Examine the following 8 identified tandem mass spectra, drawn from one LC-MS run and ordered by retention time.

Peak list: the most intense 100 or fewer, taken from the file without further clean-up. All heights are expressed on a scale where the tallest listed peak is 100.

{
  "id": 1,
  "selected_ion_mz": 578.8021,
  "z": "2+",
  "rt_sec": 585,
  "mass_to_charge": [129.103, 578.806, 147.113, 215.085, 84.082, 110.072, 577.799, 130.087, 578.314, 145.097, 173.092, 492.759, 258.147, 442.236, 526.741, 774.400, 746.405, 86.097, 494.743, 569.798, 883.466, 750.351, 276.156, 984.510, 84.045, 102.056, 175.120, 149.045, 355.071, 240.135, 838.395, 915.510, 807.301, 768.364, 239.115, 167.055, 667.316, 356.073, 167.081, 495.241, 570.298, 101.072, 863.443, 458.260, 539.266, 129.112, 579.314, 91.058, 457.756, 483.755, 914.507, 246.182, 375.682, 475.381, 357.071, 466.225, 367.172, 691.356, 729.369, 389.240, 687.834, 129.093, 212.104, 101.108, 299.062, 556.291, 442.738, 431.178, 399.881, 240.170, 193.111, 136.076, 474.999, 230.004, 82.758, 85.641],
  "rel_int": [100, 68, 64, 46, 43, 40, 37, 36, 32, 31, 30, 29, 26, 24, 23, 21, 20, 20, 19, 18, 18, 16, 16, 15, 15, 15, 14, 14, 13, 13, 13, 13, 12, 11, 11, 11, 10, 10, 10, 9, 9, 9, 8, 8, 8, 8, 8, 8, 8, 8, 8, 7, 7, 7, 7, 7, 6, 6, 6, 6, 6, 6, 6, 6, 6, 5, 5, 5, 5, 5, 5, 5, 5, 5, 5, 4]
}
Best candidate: TATHQQTIEK
Certainty: firm, 99%
Lower-ranked matches: none in contention
Theoretical neutral mass: 1155.5884 Da
Error: +1.1 ppm
Fragment assignments:
  147.113 y1
  276.156 y2
  389.240 y3
  746.405 y6
  883.466 y7
  442.236 y7(2+)
  984.510 y8
  492.759 y8(2+)
  173.092 b2
  667.316 b6
  768.364 b7
  129.103 y1-H2O
  130.087 y1-NH3
  258.147 y2-H2O
  483.755 y8-H2O(2+)
  750.351 b7-H2O
  375.682 b7-H2O(2+)
  863.443 b8-H2O
  145.097 a2
  569.798 p-H2O(2+)
  578.806 p(2+)
  239.115 TH internal
  367.172 THQ internal
  84.045 immonium E-H2O
  84.082 immonium K-NH3
  86.097 immonium L/I
  101.072 immonium Q
  101.108 immonium K
  102.056 immonium E
  110.072 immonium H
  442.738 y7(2+) 13C
  570.298 p-H2O(2+) 13C

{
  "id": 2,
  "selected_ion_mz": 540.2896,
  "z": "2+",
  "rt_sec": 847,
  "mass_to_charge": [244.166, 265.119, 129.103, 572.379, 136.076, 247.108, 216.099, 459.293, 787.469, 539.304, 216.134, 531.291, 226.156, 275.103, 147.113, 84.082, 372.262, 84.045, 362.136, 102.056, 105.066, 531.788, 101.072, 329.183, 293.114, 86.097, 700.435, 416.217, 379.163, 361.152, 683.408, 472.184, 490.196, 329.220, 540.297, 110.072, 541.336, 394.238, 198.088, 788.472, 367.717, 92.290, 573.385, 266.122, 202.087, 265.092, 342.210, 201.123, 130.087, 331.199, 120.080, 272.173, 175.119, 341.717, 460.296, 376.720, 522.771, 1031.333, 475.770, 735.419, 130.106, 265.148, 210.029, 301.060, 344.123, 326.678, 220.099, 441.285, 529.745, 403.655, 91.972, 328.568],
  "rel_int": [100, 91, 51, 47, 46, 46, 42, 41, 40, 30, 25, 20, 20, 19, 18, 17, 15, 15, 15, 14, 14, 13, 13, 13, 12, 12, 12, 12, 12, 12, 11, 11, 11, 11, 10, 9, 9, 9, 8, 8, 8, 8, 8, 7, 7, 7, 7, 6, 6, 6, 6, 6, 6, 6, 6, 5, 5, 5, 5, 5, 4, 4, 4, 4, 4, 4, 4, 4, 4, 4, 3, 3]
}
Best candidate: EYSQISKPK
Certainty: firm, 99%
Lower-ranked matches: none in contention
Theoretical neutral mass: 1078.5659 Da
Error: -1.1 ppm
Fragment assignments:
  147.113 y1
  244.166 y2
  372.262 y3
  459.293 y4
  572.379 y5
  700.435 y6
  787.469 y7
  394.238 y7(2+)
  475.770 y8(2+)
  293.114 b2
  129.103 y1-H2O
  130.087 y1-NH3
  226.156 y2-H2O
  441.285 y4-H2O
  683.408 y6-NH3
  341.717 y6-H2O(2+)
  342.210 y6-NH3(2+)
  275.103 b2-H2O
  362.136 b3-H2O
  490.196 b4-H2O
  102.056 a1
  265.119 a2
  531.291 p-H2O(2+)
  198.088 SQ-H2O internal
  201.123 IS internal
  216.099 SQ internal
  216.134 SK internal
  329.183 SQI internal
  329.220 ISK internal
  361.152 YSQ-H2O internal
  379.163 YSQ internal
  416.217 SQIS internal
  84.045 immonium E-H2O
  84.082 immonium K-NH3
  86.097 immonium L/I
  101.072 immonium Q
  136.076 immonium Y
  130.106 y1-H2O 13C
  266.122 a2 13C
  460.296 y4 13C
  531.788 p-H2O(2+) 13C
  573.385 y5 13C
  788.472 y7 13C

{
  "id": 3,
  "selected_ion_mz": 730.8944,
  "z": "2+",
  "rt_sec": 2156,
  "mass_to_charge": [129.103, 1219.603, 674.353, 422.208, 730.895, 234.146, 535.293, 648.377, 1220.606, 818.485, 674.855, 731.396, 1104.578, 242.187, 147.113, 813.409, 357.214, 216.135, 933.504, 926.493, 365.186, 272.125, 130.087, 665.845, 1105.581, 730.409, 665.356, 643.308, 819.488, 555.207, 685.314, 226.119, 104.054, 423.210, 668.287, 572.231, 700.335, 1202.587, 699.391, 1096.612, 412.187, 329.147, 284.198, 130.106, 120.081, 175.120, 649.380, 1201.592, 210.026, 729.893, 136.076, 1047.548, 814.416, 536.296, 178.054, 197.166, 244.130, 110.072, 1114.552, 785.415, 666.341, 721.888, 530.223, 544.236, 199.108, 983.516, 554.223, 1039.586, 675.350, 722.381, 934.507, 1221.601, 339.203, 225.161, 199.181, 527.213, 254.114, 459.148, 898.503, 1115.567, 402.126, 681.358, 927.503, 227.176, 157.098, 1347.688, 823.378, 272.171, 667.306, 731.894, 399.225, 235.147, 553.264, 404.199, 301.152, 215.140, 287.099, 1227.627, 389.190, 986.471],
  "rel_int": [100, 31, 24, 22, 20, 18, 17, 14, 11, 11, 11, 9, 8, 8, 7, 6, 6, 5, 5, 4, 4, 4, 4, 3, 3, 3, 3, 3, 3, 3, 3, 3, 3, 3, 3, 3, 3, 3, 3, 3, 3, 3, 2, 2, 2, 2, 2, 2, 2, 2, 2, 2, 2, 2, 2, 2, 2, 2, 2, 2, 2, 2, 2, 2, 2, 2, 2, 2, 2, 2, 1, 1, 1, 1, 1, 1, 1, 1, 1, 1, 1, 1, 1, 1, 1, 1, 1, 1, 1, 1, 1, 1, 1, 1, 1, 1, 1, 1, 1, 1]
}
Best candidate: IKDGNDGIILGMSK
Certainty: firm, 99%
Lower-ranked matches: none in contention
Theoretical neutral mass: 1459.7705 Da
Error: +2.6 ppm
Fragment assignments:
  147.113 y1
  234.146 y2
  365.186 y3
  422.208 y4
  535.293 y5
  648.377 y6
  818.485 y8
  933.504 y9
  1047.548 y10
  1104.578 y11
  1219.603 y12
  1347.688 y13
  674.353 y13(2+)
  242.187 b2
  357.214 b3
  643.308 b6
  700.335 b7
  813.409 b8
  926.493 b9
  1039.586 b10
  1096.612 b11
  129.103 y1-H2O
  130.087 y1-NH3
  216.135 y2-H2O
  404.199 y4-H2O
  1201.592 y12-H2O
  1202.587 y12-NH3
  665.356 y13-H2O(2+)
  665.845 y13-NH3(2+)
  225.161 b2-NH3
  339.203 b3-H2O
  785.415 a8
  898.503 a9
  721.888 p-H2O(2+)
  730.895 p(2+)
  199.181 II-CO internal
  227.176 II internal
  244.130 KD internal
  284.198 GII internal
  287.099 DGN internal
  301.152 KDG internal
  389.190 LGMS internal
  399.225 DGII internal
  402.126 DGND internal
  104.054 immonium M
  130.106 y1-H2O 13C
  235.147 y2 13C
  423.210 y4 13C
  536.296 y5 13C
  649.380 y6 13C
  666.341 y13-NH3(2+) 13C
  674.855 y13(2+) 13C
  731.396 p(2+) 13C
  731.894 p(2+) 13C2
  814.416 b8 13C
  819.488 y8 13C
  927.503 b9 13C
  934.507 y9 13C
  1105.581 y11 13C
  1220.606 y12 13C
  1221.601 y12 13C2

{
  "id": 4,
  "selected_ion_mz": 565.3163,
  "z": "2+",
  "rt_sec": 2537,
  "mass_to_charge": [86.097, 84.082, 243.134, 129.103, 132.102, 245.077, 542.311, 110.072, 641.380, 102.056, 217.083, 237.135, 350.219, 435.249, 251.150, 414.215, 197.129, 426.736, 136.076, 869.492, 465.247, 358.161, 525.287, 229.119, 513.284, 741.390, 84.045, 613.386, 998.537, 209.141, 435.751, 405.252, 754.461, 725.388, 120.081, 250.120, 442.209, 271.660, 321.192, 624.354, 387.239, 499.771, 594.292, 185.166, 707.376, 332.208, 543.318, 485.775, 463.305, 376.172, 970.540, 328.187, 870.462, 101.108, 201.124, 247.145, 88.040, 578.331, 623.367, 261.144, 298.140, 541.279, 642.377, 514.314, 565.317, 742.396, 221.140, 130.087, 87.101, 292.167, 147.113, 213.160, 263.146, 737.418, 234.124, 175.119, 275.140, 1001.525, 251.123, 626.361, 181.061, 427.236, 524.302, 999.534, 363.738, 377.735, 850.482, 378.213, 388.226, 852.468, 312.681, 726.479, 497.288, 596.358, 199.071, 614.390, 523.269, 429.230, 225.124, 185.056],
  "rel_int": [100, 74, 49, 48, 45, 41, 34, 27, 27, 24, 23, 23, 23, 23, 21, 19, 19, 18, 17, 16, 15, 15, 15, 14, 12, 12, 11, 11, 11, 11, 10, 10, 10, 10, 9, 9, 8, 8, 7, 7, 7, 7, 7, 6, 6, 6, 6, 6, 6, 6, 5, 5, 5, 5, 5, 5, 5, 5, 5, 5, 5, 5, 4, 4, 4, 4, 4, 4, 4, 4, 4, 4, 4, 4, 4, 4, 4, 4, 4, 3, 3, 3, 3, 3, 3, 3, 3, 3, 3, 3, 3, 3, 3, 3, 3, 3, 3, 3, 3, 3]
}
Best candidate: KYIHVLDEL
Certainty: firm, 99%
Lower-ranked matches: none in contention
Theoretical neutral mass: 1128.6179 Da
Error: +0.1 ppm
Fragment assignments:
  132.102 y1
  261.144 y2
  376.172 y3
  725.388 y6
  1001.525 y8
  292.167 b2
  405.252 b3
  542.311 b4
  271.660 b4(2+)
  641.380 b5
  321.192 b5(2+)
  754.461 b6
  377.735 b6(2+)
  869.492 b7
  435.249 b7(2+)
  998.537 b8
  499.771 b8(2+)
  243.134 y2-H2O
  358.161 y3-H2O
  707.376 y6-H2O
  275.140 b2-NH3
  387.239 b3-H2O
  388.226 b3-NH3
  524.302 b4-H2O
  525.287 b4-NH3
  263.146 b4-NH3(2+)
  623.367 b5-H2O
  624.354 b5-NH3
  312.681 b5-NH3(2+)
  852.468 b7-NH3
  426.736 b7-NH3(2+)
  101.108 a1
  514.314 a4
  613.386 a5
  970.540 a8
  565.317 p(2+)
  185.166 VL-CO internal
  201.124 LD-CO internal
  209.141 HV-CO internal
  213.160 VL internal
  217.083 DE-CO internal
  229.119 LD internal
  237.135 HV internal
  245.077 DE internal
  251.150 IH internal
  328.187 VLD internal
  350.219 IHV internal
  414.215 YIH internal
  463.305 IHVL internal
  465.247 HVLD internal
  513.284 YIHV internal
  84.045 immonium E-H2O
  84.082 immonium K-NH3
  86.097 immonium L/I
  88.040 immonium D
  102.056 immonium E
  110.072 immonium H
  136.076 immonium Y
  87.101 immonium L/I 13C
  427.236 b7-NH3(2+) 13C
  435.751 b7(2+) 13C
  543.318 b4 13C
  614.390 a5 13C
  642.377 b5 13C
  999.534 b8 13C

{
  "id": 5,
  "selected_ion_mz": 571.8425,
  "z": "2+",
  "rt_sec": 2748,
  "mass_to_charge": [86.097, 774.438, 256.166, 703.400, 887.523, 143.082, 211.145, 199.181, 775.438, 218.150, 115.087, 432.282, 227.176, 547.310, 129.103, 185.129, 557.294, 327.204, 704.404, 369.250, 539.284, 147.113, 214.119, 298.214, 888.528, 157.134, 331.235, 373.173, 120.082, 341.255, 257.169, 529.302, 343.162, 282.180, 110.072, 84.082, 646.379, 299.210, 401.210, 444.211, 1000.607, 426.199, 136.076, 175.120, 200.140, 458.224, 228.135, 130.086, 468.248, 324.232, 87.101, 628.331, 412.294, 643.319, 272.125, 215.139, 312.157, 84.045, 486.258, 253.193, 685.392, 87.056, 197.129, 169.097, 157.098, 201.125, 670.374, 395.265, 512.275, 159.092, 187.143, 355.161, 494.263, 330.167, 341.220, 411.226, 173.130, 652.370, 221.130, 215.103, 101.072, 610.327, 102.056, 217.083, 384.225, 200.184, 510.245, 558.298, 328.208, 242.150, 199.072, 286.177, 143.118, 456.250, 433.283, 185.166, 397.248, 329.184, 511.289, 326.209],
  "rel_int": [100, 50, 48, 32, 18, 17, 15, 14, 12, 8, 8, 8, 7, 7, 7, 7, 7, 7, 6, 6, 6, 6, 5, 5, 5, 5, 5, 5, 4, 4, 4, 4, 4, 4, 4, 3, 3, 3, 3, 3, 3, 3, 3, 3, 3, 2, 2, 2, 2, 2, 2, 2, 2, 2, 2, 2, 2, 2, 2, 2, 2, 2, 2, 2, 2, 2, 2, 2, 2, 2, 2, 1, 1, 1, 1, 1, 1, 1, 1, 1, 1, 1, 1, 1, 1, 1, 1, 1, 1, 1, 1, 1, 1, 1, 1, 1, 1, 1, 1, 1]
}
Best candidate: AALLAGVDTLAK
Certainty: firm, 99%
Lower-ranked matches: none in contention
Theoretical neutral mass: 1141.6707 Da
Error: -0.2 ppm
Fragment assignments:
  147.113 y1
  218.150 y2
  331.235 y3
  432.282 y4
  547.310 y5
  646.379 y6
  703.400 y7
  774.438 y8
  887.523 y9
  1000.607 y10
  143.082 b2
  256.166 b3
  369.250 b4
  129.103 y1-H2O
  130.086 y1-NH3
  200.140 y2-H2O
  201.125 y2-NH3
  529.302 y5-H2O
  685.392 y7-H2O
  115.087 a2
  341.255 a4
  157.098 GV internal
  157.134 AL-CO internal
  185.129 AL internal
  187.143 TL-CO internal
  197.129 TL-H2O internal
  199.072 DT-H2O internal
  199.181 LL-CO internal
  215.103 VD internal
  215.139 TL internal
  217.083 DT internal
  227.176 LL internal
  228.135 AGV internal
  242.150 LAG internal
  272.125 GVD internal
  286.177 TLA internal
  298.214 ALL internal
  312.157 DTL-H2O internal
  330.167 DTL internal
  341.220 LAGV internal
  343.162 AGVD internal
  373.173 GVDT internal
  84.082 immonium K-NH3
  86.097 immonium L/I
  87.101 immonium L/I 13C
  200.184 LL-CO internal 13C
  257.169 b3 13C
  433.283 y4 13C
  704.404 y7 13C
  775.438 y8 13C
  888.528 y9 13C

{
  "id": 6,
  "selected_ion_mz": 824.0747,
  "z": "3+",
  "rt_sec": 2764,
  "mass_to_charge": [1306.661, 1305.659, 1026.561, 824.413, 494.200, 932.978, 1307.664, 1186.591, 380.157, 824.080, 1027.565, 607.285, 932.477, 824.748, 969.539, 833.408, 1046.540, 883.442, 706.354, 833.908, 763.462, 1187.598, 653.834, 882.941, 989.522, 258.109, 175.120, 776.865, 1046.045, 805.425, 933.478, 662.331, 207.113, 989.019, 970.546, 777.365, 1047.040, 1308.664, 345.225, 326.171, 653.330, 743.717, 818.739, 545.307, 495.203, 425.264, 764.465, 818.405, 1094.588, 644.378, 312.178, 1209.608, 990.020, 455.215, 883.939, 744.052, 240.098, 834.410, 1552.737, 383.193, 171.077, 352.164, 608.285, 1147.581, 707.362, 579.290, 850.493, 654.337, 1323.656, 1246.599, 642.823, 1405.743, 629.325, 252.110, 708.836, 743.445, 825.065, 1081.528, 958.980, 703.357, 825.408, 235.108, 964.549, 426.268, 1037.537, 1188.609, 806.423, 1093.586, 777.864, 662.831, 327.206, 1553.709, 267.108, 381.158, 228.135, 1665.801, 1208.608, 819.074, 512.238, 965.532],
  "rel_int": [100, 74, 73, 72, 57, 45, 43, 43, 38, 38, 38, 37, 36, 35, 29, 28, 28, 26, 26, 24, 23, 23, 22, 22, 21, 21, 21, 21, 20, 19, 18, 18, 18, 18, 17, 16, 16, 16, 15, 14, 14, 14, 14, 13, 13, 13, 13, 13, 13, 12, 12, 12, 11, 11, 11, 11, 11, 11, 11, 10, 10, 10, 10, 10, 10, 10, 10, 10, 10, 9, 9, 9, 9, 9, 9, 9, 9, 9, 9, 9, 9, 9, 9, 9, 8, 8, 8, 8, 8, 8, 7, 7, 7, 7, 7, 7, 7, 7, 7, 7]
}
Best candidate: [+42.0106]-AEHNIVVLGGDHC[+57.0215]GPEVVAEGIR
Certainty: firm, 99%
Lower-ranked matches: none in contention
Theoretical neutral mass: 2469.2071 Da
Error: -1.9 ppm
Fragment assignments:
  175.120 y1
  345.225 y3
  545.307 y5
  644.378 y6
  743.445 y7
  969.539 y9
  1026.561 y10
  1186.591 y11
  1323.656 y12
  662.331 y12(2+)
  1552.737 y15
  776.865 y15(2+)
  1665.801 y16
  833.408 y16(2+)
  882.941 y17(2+)
  932.477 y18(2+)
  989.019 y19(2+)
  1046.045 y20(2+)
  380.157 b3
  494.200 b4
  607.285 b5
  706.354 b6
  805.425 b7
  1147.581 b11
  642.823 b12(2+)
  653.330 y12-H2O(2+)
  1037.537 y20-NH3(2+)
  352.164 a3
  579.290 a5
  818.405 p-NH3(3+)
  824.080 p(3+)
  228.135 NI internal
  240.098 AEG-H2O internal
  252.110 HN internal
  258.109 AEG internal
  267.108 EH internal
  326.171 PEV internal
  327.206 NIV internal
  383.193 GPEV internal
  381.158 b3 13C
  495.203 b4 13C
  608.285 b5 13C
  653.834 y12-H2O(2+) 13C
  654.337 y12-H2O(2+) 13C2
  662.831 y12(2+) 13C
  707.362 b6 13C
  777.365 y15(2+) 13C
  777.864 y15(2+) 13C2
  806.423 b7 13C
  818.739 p-NH3(3+) 13C
  819.074 p-NH3(3+) 13C2
  824.413 p(3+) 13C
  824.748 p(3+) 13C2
  833.908 y16(2+) 13C
  834.410 y16(2+) 13C2
  883.442 y17(2+) 13C
  883.939 y17(2+) 13C2
  932.978 y18(2+) 13C
  933.478 y18(2+) 13C2
  970.546 y9 13C
  989.522 y19(2+) 13C
  990.020 y19(2+) 13C2
  1027.565 y10 13C
  1046.540 y20(2+) 13C
  1047.040 y20(2+) 13C2
  1187.598 y11 13C
  1188.609 y11 13C2

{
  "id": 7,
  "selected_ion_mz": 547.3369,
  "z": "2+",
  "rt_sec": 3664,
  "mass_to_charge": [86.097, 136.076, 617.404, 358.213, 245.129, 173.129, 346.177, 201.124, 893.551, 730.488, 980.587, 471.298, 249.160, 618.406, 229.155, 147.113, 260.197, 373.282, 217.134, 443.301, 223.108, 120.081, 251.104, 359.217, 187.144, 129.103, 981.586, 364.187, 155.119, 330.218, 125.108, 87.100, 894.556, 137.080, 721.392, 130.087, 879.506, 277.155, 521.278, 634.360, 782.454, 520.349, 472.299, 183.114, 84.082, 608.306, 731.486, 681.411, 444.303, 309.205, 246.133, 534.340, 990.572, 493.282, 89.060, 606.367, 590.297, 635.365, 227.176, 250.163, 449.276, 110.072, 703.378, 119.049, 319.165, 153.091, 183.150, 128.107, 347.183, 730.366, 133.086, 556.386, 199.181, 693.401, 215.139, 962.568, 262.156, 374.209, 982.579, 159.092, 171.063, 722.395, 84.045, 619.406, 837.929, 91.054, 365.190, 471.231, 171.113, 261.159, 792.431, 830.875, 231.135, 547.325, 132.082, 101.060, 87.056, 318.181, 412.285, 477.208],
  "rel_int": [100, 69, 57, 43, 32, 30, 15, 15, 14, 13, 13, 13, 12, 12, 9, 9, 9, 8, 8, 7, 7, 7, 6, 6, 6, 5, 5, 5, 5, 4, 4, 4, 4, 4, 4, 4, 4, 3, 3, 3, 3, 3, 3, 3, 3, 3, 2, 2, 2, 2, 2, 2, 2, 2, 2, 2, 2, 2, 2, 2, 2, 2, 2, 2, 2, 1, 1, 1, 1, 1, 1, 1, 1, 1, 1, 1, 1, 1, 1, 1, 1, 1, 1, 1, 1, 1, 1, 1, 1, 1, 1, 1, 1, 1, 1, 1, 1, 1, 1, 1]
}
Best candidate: LSYLPFIIK
Certainty: firm, 99%
Lower-ranked matches: none in contention
Theoretical neutral mass: 1092.6583 Da
Error: +0.8 ppm
Fragment assignments:
  147.113 y1
  260.197 y2
  373.282 y3
  520.349 y4
  617.404 y5
  309.205 y5(2+)
  730.488 y6
  893.551 y7
  980.587 y8
  201.124 b2
  364.187 b3
  721.392 b6
  129.103 y1-H2O
  130.087 y1-NH3
  962.568 y8-H2O
  183.114 b2-H2O
  346.177 b3-H2O
  703.378 b6-H2O
  173.129 a2
  693.401 a6
  199.181 II-CO internal
  217.134 PF-CO internal
  223.108 SY-CO internal
  227.176 II internal
  245.129 PF internal
  249.160 YL-CO internal
  251.104 SY internal
  261.159 FI internal
  277.155 YL internal
  358.213 LPF internal
  374.209 YLP internal
  471.298 LPFI internal
  521.278 YLPF internal
  84.082 immonium K-NH3
  86.097 immonium L/I
  120.081 immonium F
  136.076 immonium Y
  87.100 immonium L/I 13C
  137.080 immonium Y 13C
  246.133 PF internal 13C
  250.163 YL-CO internal 13C
  347.183 b3-H2O 13C
  359.217 LPF internal 13C
  365.190 b3 13C
  472.299 LPFI internal 13C
  618.406 y5 13C
  619.406 y5 13C2
  722.395 b6 13C
  731.486 y6 13C
  894.556 y7 13C
  981.586 y8 13C

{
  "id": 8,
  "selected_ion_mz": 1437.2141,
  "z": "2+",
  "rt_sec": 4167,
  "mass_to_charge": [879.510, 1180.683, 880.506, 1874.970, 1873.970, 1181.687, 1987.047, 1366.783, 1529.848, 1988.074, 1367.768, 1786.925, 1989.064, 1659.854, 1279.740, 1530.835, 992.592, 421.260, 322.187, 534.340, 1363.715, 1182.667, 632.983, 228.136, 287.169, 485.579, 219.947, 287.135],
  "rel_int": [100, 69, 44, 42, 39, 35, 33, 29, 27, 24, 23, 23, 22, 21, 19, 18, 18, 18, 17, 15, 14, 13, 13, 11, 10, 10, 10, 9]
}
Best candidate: INSDEQAELSQEYSVSTLPTFLVFR
Certainty: firm, 99%
Lower-ranked matches: none in contention
Theoretical neutral mass: 2872.4131 Da
Error: +0.2 ppm
Fragment assignments:
  322.187 y2
  421.260 y3
  534.340 y4
  879.510 y7
  992.592 y8
  1180.683 y10
  1279.740 y11
  1366.783 y12
  1529.848 y13
  1786.925 y15
  1873.970 y16
  1987.047 y17
  228.136 b2
  287.169 a3
  880.506 y7 13C
  1181.687 y10 13C
  1874.970 y16 13C

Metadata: The sample originates from Fusarium graminearum. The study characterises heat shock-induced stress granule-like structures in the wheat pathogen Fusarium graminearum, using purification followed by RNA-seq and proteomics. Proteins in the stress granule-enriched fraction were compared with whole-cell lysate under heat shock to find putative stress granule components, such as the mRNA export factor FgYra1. Stress granule-enriched fraction separated by SDS-PAGE; bands excised and trypsin digested; EASY-nLC-1000 with PepMap C18, 90 min gradient; Q Exactive, positive mode, data-dependent top-10 HCD. Sample conditions: extract: stress granule-enriched fraction. The peptides come from proteins digested with trypsin. MS used: Q Exactive.